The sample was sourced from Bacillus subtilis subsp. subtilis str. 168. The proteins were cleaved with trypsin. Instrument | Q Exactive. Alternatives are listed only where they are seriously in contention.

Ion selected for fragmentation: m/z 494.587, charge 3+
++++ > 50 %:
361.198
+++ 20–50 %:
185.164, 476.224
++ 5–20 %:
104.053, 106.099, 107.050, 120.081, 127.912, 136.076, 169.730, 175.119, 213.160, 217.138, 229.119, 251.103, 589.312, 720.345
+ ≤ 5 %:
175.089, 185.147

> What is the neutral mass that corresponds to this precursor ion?
From (m/z − 1.00728) × 3 we get 1480.739 Da.

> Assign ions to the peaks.
175.119: y1 +R, 361.198: y2 +W, 476.224: y3 +D, 589.312: y4 +I, 720.345: y5 +M, 213.160: b2 +VI, 185.164: a2, 229.119: internal-ID, 251.103: internal-YS, 104.053: immonium M, 136.076: immonium Y

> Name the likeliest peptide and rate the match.
VIIDYSAMIDWR [almost certain]